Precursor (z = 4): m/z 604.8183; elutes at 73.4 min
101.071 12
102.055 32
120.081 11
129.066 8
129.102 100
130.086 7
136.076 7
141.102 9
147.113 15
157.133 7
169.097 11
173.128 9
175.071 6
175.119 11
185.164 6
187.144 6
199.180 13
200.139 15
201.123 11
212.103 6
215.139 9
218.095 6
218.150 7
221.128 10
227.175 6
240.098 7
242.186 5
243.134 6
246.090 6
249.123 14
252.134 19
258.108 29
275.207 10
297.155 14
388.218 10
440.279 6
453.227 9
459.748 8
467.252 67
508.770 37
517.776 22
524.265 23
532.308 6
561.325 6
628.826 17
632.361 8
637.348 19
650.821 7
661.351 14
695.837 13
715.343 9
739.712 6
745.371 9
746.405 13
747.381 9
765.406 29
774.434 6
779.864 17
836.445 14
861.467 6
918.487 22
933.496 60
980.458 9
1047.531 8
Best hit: AKTKLEQQVDDLEGSLEQEKK - very high
Mods: none
Mass error: -2.2 ppm
Cleavages seen: 12 of 20
Precursor neutral mass: 2415.244 Da
Annotation: immonium Q = 101.071, immonium E = 102.055, y1-18 = 129.102, y1-17 = 130.086, y1 = 147.113, b2 = 200.139, y2 = 275.207, y8(2+) = 459.748, y9(2+) = 524.265, y4 = 532.308, b11(2+) = 628.826, y5 = 661.351, y12(2+) = 695.837, y19(3+) = 739.712, y13(2+) = 745.371, y6 = 774.434, y7 = 861.467, y8 = 918.487, y9 = 1047.531

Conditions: The sample comes from Homo sapiens. Conditions of this sample: method: strong cation exchange fractionation; extract: strong cation exchange peptide fraction; fraction: SCX fraction 5. enzyme=trypsin. Fragmentation was done with HCD.